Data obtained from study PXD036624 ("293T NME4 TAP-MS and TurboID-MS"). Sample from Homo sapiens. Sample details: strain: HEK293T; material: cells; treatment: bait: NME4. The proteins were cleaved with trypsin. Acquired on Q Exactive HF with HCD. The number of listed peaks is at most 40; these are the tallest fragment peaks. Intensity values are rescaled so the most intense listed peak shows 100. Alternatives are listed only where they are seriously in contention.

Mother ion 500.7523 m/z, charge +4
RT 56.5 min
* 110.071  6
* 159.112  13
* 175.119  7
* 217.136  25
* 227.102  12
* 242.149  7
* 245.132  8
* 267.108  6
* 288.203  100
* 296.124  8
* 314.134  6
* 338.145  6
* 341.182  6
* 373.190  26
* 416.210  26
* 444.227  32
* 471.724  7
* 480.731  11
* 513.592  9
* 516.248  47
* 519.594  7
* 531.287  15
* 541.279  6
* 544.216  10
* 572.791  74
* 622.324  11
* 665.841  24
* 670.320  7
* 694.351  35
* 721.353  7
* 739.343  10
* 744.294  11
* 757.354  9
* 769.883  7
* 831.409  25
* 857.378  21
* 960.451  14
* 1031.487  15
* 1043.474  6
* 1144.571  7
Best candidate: MLQAPESVLAEHYQDLR 0.99
Chemical formula: C87H138N24O28S | Precursor mass error: -1.6 ppm | Backbone bonds with an ion: 14 of 16 | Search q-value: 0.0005 | Protein: Nucleoside diphosphate kinase, mitochondrial (NME4, O00746) | Residues: 73-89 | Neutral mass: 1998.980 Da | Order not fixed by the main ion series: M1-L2, Q14-D15
Labelled peaks:
288.20 → y2+
572.79 → y9++
516.25 → y8++
694.35 → y5+
444.23 → b4+
373.19 → b3+
416.21 → y6++
217.14 → a2+
831.41 → y6+
665.84 → y11++
1031.49 → y8+
531.29 → y4+
960.45 → y7+
227.10 → int PE
622.32 → y10++
480.73 → y7++
544.22 → int HYQD
739.34 → b7-H2O+
757.35 → b7+
296.12 → int PES-H2O
245.13 → b2+
1144.57 → y9+
721.35 → y12-H2O++
175.12 → y1+
471.72 → y7-H2O++
670.32 → b6+
519.59 → y13+++
242.15 → int LQ
769.88 → y13-H2O++
110.07 → imm(H)
541.28 → b5+
338.15 → int AEH
314.13 → int PES
267.11 → int EH